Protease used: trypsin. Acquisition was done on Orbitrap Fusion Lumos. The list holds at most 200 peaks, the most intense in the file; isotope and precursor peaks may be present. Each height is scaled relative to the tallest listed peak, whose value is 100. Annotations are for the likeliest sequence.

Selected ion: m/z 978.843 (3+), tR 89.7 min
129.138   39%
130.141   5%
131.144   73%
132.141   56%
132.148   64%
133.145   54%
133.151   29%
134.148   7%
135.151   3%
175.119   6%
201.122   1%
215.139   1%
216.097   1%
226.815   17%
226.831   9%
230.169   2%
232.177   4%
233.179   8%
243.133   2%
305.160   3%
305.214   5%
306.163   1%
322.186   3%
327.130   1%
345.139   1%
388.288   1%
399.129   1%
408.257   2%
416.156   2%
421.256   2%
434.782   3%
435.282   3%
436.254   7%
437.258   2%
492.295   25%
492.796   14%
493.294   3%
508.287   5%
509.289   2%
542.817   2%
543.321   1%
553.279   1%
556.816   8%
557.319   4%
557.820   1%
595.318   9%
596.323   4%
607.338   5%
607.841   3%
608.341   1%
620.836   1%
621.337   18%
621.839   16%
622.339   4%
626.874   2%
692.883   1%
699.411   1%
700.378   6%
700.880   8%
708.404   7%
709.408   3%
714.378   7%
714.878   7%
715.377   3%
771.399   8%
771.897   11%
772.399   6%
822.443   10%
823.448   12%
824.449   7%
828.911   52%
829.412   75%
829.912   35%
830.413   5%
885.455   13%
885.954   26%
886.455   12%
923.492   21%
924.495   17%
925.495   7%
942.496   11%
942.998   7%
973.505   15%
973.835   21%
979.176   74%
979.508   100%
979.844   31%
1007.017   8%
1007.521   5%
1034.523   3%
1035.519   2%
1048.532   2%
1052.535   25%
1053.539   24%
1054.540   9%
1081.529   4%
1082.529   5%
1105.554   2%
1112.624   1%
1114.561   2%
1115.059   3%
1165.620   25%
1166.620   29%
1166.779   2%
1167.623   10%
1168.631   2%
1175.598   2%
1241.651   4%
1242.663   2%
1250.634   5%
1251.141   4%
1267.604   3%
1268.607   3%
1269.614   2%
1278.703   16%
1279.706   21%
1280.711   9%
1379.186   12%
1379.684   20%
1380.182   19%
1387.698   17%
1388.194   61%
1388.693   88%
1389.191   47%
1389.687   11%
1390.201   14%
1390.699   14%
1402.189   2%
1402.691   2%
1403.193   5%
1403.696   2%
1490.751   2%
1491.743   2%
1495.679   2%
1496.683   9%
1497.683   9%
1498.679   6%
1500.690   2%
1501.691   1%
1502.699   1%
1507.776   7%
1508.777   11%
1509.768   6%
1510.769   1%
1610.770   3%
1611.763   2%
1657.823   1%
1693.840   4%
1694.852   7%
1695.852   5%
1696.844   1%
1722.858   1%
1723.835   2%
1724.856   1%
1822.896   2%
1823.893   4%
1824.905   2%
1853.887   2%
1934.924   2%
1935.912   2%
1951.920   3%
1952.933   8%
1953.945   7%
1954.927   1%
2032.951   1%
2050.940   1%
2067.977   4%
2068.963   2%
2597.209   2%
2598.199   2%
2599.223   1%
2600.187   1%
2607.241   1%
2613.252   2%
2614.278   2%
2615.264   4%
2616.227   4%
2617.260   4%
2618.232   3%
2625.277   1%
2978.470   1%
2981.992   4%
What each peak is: y1 +R = 175.119; y2 +F = 322.186; y3 +V = 421.256; y4 +S = 508.287; y5 +S = 595.318; y6 +L = 708.404; y7 +N = 822.443; y8 +T = 923.492; y9 +E = 1052.535; y10 +I = 1165.620; y11 +I = 1278.703; y13 +ND = 1507.776; y14 +W = 1693.840; y15 +E = 1822.896; y16 +E = 1951.920; b1 +(+304.21)-M = 436.254; b2++ +K(+304.21) = 434.782; b3++ +D = 492.295; b4 +E = 1112.624; b4++ = 556.816; b5++ +E = 621.337; b6++ +W = 714.378; b7++ +N = 771.399; b8++ +D = 828.911; b9++ +I = 885.455; y2-NH3 = 305.160; y9-H2O = 1034.523; y13-NH3 = 1490.751; y16-NH3 = 1934.924; b12-NH3++ = 1048.532; b13-NH3++ = 1105.554; a1 = 408.257; internal-ETN-H2O = 327.130; internal-ETN = 345.139; internal-WND = 416.156; intact tag = 305.214; reporter ion = 129.138; reporter ion = 130.141; reporter ion = 131.144; reporter ion = 132.141; reporter ion = 132.148; reporter ion = 133.145; reporter ion = 133.151; reporter ion = 134.148; reporter ion = 135.151; y2-NH3 M+1 = 306.163; b2++ M+1 = 435.282; b1 M+1 = 437.258; b3++ M+1 = 492.796; b3++ M+2 = 493.294; y4 M+1 = 509.289; b4++ M+1 = 557.319; b4++ M+2 = 557.820; y5 M+1 = 596.323; b5++ M+1 = 621.839; b5++ M+2 = 622.339; y6 M+1 = 709.408; b6++ M+1 = 714.878; b6++ M+2 = 715.377; b7++ M+1 = 771.897; b7++ M+2 = 772.399; b8++ M+1 = 829.412; b8++ M+2 = 829.912; b8++ M+3 = 830.413; b9++ M+1 = 885.954; b9++ M+2 = 886.455; y8 M+1 = 924.495; y8 M+2 = 925.495; y9-H2O M+1 = 1035.519; y9 M+1 = 1053.539; y9 M+2 = 1054.540; y10 M+1 = 1166.620; y10 M+2 = 1167.623; y10 M+3 = 1168.631; y11 M+1 = 1279.706; y11 M+2 = 1280.711; y13-NH3 M+1 = 1491.743; y13 M+1 = 1508.777; y13 M+2 = 1509.768; y13 M+3 = 1510.769; y14 M+1 = 1694.852; y14 M+2 = 1695.852; y14 M+3 = 1696.844; y15 M+1 = 1823.893; y15 M+2 = 1824.905; y16-NH3 M+1 = 1935.912
Possible identities:
* (+304.21)-MK(+304.21)DEEWNDIIETNLSSVFR - very high
PTMs: a TMTpro tag on the N-terminus and a TMTpro tag on K2
Chemical formula: C117[13C]14H206N28[15N]4O41S
Matched intensity: 56%